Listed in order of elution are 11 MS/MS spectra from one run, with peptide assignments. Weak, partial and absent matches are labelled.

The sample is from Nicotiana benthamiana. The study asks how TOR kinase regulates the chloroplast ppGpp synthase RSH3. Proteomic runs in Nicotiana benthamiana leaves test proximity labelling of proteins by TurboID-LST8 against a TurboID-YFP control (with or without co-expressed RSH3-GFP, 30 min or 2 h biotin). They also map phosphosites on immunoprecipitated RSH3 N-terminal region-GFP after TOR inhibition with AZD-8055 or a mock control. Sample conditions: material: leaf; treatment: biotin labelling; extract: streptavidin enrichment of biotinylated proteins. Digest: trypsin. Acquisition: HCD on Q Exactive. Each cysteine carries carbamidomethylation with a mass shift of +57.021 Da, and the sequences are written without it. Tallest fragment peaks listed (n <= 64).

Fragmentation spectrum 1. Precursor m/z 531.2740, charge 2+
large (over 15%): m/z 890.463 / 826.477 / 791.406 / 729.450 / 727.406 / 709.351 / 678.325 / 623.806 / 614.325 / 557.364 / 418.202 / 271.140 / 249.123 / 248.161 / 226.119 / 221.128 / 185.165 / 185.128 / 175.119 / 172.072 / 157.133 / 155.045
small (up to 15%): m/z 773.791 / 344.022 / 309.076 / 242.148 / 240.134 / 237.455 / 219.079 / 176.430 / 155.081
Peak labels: none
Rank 1: unknown
Neutral mass: 1060.533 Da

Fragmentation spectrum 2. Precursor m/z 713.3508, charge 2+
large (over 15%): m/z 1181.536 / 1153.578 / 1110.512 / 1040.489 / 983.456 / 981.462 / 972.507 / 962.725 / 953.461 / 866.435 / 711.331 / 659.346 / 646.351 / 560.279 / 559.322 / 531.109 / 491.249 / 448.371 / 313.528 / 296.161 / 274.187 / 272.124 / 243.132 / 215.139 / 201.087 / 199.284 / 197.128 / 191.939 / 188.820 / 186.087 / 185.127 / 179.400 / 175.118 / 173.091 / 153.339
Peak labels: y4 at 491.25 | y6 +GY at 711.33 | y8 +EI at 953.46 | y9 +S at 1040.49 | y10 +L at 1153.58 | b2 +EA at 201.09 | b3 +A at 272.12 | a2 at 173.09
Rank 1: EAALSEIGYSQEK at M+1
Certainty: 0.99
Formula: C61H97N15O24
Calculated monoisotopic mass: 1423.6831 Da
Bond coverage: 6 of 12
Neutral mass: 1424.687 Da (M+1 peak)
Residues whose order the peaks leave open: E1-A2, E6-I7, G8-Y9, S10-K13

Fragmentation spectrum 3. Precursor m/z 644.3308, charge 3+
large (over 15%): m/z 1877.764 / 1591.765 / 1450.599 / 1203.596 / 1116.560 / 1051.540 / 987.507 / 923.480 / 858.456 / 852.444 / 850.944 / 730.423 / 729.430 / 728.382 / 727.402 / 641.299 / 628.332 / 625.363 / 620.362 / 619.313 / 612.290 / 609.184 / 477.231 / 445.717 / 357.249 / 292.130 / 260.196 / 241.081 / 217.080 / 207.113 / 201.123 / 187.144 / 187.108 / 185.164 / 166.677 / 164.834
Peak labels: y2 +LK at 260.20 | y3^2 +L at 187.14 | y6 +QNN at 729.43 | y7 +E at 858.46 | y8 +E at 987.51 | y9 +E at 1116.56 | y10 +S at 1203.60 | b6 at 628.33 | b7 +V at 727.40
Rank 1: KLADAEVSEEEQNNLLK at M+1
Certainty: 0.99
Formula: C81H136N22O32
Calculated monoisotopic mass: 1928.9691 Da
Bond coverage: 8 of 16
Neutral mass: 1929.971 Da (M+1 peak)
Residues whose order the peaks leave open: K1-E6, Q12-N14, L16-K17

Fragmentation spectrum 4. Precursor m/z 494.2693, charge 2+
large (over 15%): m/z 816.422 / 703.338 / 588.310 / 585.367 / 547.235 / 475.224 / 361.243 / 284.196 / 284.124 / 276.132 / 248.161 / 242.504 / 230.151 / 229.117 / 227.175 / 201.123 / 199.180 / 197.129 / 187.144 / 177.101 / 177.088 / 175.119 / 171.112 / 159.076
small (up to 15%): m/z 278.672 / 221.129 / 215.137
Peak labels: y1 +R at 175.12 | y4 +GQD at 475.22 | y5 +L at 588.31 | y6 +D at 703.34 | y7 +L at 816.42 | b2 +GL at 171.11 | b3 +L at 284.20 | internal LL-CO at 199.18 | internal LD-CO at 201.12 | internal LL at 227.18 | internal LD at 229.12
Rank 1: GLLDLGQDR at M+1
Certainty: 0.99
Formula: C41H71N13O15
Calculated monoisotopic mass: 985.5193 Da
Bond coverage: 5 of 8
Neutral mass: 986.524 Da (M+1 peak)
Residues whose order the peaks leave open: G1-L2, G6-D8

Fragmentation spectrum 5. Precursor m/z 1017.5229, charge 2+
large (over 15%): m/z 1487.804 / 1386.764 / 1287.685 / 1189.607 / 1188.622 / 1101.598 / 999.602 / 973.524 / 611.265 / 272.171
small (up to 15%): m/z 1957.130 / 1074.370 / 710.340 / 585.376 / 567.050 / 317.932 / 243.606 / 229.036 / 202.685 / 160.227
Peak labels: y2 +PR at 272.17 | y5 +SLL at 585.38 | y9 at 973.52 | y10 +Q at 1101.60 | y11 +S at 1188.62 | y12 +V at 1287.69 | y13 +V at 1386.76 | y14 +T at 1487.80
Rank 1: LSDETTVVSQTSEASLLPR at M+1
Certainty: 0.90
Formula: C85H145N23O34
Calculated monoisotopic mass: 2032.0324 Da
Bond coverage: 8 of 18
Neutral mass: 2033.031 Da (M+1 peak)
Residues whose order the peaks leave open: L1-T5, T11-A14, S15-L17, P18-R19

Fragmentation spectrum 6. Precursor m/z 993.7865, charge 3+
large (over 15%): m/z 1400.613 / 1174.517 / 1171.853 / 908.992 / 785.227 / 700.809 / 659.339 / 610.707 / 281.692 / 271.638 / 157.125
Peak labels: y12 at 1174.52 | y14 +PE at 1400.61 | y14^2 at 700.81
Rank 1: SVNGM[Oxidation]LGYEGLEVVNPEGGNEDAGAEAQR at M+1
Certainty: 0.50
Runners-up: SVN[Deamidated]GM[Oxidation]LGYEGLEVVNPEGGNEDAGAEAQR (confidence 0.05)
Neutral mass: 2978.338 Da (M+1 peak)

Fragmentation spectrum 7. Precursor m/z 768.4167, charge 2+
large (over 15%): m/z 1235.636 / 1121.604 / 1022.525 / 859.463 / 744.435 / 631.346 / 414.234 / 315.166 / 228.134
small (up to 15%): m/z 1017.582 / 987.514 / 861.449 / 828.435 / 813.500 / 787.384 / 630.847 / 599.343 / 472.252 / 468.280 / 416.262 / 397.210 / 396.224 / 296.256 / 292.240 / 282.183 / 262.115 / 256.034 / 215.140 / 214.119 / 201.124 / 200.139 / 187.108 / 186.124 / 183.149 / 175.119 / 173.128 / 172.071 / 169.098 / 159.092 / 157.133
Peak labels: y1 +R at 175.12 | y4 +GLA at 416.26 | y6 +SQ at 631.35 | y7 +L at 744.44 | y8 +D at 859.46 | y9 +Y at 1022.53 | y10 +V at 1121.60 | y11 +N at 1235.64 | b2 +VS at 187.11 | b4 +LN at 414.23 | b2-H2O at 169.10 | b3-H2O at 282.18 | b4-H2O at 396.22 | b4-NH3 at 397.21 | internal SL-CO at 173.13 | internal NV-CO at 186.12 | internal LN-CO at 200.14 | internal SL at 201.12 | internal NV at 214.12 | internal LN at 228.13 | internal SLN at 315.17
Rank 1: VSLNVYDLSQGLAR at M+1
Certainty: 0.99
Formula: C67H111N19O22
Calculated monoisotopic mass: 1533.8151 Da
Bond coverage: 9 of 13
Neutral mass: 1534.819 Da (M+1 peak)
Residues whose order the peaks leave open: V1-S2, S9-Q10, G11-A13

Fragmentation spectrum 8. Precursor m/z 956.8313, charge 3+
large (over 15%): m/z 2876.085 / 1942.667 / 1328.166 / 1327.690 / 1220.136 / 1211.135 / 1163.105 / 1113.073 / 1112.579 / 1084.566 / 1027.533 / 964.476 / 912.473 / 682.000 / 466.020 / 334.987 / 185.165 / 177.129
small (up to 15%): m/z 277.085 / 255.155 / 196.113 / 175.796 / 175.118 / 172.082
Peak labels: y1 +R at 175.12 | y9 at 1084.57 | y17^2 at 912.47 | y19^2 +TE at 1027.53 | y21^2 +GI at 1112.58 | y22^2 +T at 1163.11 | y23^2 +N at 1220.14 | y25^2 +SE at 1328.17 | y23-H2O^2 at 1211.14 | a2 at 185.17 | y21^2 iso1 at 1113.07
Rank 1: VISENTGITEEQAAAVGLLADLPERDR at M+1
Certainty: 0.90
Formula: C121H203N35O45
Calculated monoisotopic mass: 2866.4672 Da
Bond coverage: 8 of 26
Neutral mass: 2867.472 Da (M+1 peak)
Residues whose order the peaks leave open: V1-I2, S3-E4, G7-I8, T9-E10, E11-L18, L19-D26

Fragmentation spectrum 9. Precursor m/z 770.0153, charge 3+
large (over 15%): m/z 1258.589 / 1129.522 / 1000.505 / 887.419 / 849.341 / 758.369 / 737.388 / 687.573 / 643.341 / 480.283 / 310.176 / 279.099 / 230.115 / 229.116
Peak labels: y2 +YK at 310.18 | y4 +AV at 480.28 | y5 +Y at 643.34 | y6 +D at 758.37 | y7 +E at 887.42 | y8 +L at 1000.51 | y10 +EE at 1258.59 | b8 at 849.34 | internal QT at 230.12 | internal DY at 279.10
Rank 1: ESGGFENQTVEELEDYAVYK at M+1
Certainty: 0.90
Formula: C101H147N23O39
Calculated monoisotopic mass: 2306.0227 Da
Bond coverage: 8 of 19
Neutral mass: 2307.024 Da (M+1 peak)
Residues whose order the peaks leave open: E1-Q8, T9-V10, A17-V18, Y19-K20

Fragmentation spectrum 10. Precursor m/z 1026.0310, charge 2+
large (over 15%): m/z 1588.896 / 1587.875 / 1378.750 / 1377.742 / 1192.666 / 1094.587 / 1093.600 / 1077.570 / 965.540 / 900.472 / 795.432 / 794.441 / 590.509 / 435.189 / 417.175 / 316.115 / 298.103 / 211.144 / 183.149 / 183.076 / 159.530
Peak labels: y9 at 965.54 | y10 +Q at 1093.60 | y11 +V at 1192.67 | y13 +GQ at 1377.74 | y15 +PI at 1587.88 | y15^2 at 794.44 | b3 +EAD at 316.12 | b2-H2O at 183.08 | b3-H2O at 298.10 | internal PI-CO at 183.15 | internal PI at 211.14 | y13 iso1 at 1378.75
Rank 1: EADFPIGQVQSTLSMSVIK at M+1
Certainty: 0.90
Formula: C90H148N22O30S
Calculated monoisotopic mass: 2049.0452 Da
Bond coverage: 6 of 18
Neutral mass: 2050.047 Da (M+1 peak)
Residues whose order the peaks leave open: E1-D3, P5-I6, G7-Q8, S11-K19

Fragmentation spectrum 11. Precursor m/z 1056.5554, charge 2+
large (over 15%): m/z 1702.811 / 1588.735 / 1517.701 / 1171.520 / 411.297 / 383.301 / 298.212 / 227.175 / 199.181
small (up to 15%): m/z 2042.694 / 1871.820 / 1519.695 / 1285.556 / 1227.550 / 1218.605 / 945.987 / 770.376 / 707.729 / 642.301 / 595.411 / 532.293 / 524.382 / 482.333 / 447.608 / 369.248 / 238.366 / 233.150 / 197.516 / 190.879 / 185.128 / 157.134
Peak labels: y2 +TL at 233.15 | y5 +LGE at 532.29 | y14 at 1517.70 | y15 +A at 1588.74 | b2 +LI at 227.18 | b3 +A at 298.21 | b4 +L at 411.30 | b5 +L at 524.38 | b6 +A at 595.41 | a2 at 199.18 | a4 at 383.30 | internal IA-CO at 157.13 | internal IA at 185.13 | internal ALLA at 369.25
Rank 1: LIALLANGEFHSGEQLGETL
Certainty: 0.90
Formula: C94H150N24O31
Calculated monoisotopic mass: 2111.0899 Da
Bond coverage: 7 of 19
From protein: Bifunctional ligase/repressor BirA (birA, P06709)
Position in protein: 10-29
Neutral mass: 2111.096 Da
Specificity: one end was not made by the enzyme
Residues whose order the peaks leave open: N7-Q15, L16-E18, T19-L20